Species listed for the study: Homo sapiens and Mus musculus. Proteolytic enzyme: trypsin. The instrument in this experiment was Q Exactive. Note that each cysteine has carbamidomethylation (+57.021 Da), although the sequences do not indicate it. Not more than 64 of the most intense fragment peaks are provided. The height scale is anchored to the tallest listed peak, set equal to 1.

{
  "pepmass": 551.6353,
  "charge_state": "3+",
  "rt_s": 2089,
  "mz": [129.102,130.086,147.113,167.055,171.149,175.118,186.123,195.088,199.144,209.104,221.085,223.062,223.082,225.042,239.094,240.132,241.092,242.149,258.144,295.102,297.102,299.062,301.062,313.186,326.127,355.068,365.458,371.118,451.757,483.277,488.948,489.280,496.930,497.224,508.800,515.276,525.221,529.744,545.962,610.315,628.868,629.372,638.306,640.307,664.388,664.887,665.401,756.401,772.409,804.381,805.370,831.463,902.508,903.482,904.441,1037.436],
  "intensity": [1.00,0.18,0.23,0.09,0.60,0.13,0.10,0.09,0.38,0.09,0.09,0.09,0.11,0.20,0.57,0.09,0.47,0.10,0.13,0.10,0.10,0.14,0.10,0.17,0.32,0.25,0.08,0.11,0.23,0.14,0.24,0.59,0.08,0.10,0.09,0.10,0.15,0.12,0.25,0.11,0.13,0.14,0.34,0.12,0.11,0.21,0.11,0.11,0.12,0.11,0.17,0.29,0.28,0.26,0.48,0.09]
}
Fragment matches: 147.113 (y_1 +K), 831.463 (y_9), 902.508 (y_10 +A), 451.757 (y_10^2), 628.868 (y_14^2), 664.388 (y_15^2 +A), 488.948 (y_16^3 +H), 326.127 (b_3 +MGH), 525.221 (b_6 +AGA), 638.306 (b_7 +I), 129.102 (y_1-H2O), 130.086 (y_1-NH3), 258.144 (y_2-H2O), 515.276 (y_5-NH3), 497.224 (a_6), 610.315 (a_7), 545.962 (p-NH3^3), 242.149 (GAI internal), 313.186 (AGAI internal), 629.372 (y_14^2 M+1)
Shortlist: {"MGHAGAIIAGGKGGAKEK": "90%"}
PTMs: none | Monoisotopic mass: 1651.8828 Da | Precursor error: +0.8 ppm | Matched intensity: 40% | Precursor neutral mass: 1651.884 Da | Order taken from the database: M1-G2, G5-A6, G10-E17